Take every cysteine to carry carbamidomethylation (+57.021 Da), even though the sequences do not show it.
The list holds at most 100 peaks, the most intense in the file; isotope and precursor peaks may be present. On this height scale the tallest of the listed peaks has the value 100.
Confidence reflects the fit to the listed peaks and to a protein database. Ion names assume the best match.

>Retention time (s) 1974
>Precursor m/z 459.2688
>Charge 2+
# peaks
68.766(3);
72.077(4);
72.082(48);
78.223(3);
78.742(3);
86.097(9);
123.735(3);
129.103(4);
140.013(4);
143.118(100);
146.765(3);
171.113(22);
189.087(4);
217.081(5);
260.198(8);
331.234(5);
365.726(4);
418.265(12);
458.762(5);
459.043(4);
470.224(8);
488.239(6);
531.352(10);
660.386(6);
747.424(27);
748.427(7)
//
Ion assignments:
immonium V: 72.08
immonium L/I: 86.10
y1-H2O: 129.10
a2: 143.12
b2: 171.11
SE-CO internal: 189.09
SE internal: 217.08
y2: 260.20
y3: 331.23
y4: 418.27
y5: 531.35
y6: 660.39
y7: 747.42
y7 13C: 748.43
Proposed sequence: AVSEISALK (confidence 99%)
Molecular formula: C40H72N10O14
Monoisotopic mass: 916.5229 Da
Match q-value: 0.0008
Taxon: Pseudomonas aeruginosa
Precursor neutral mass: 916.523 Da
Order not shown by the fragments: A1-V2, L8-K9

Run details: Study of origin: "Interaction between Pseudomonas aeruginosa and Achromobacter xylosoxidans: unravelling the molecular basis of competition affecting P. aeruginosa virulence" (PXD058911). The study's record names Pseudomonas aeruginosa and Achromobacter xylosoxidans. The peptides result from digestion with trypsin. These spectra were measured on Q Exactive HF.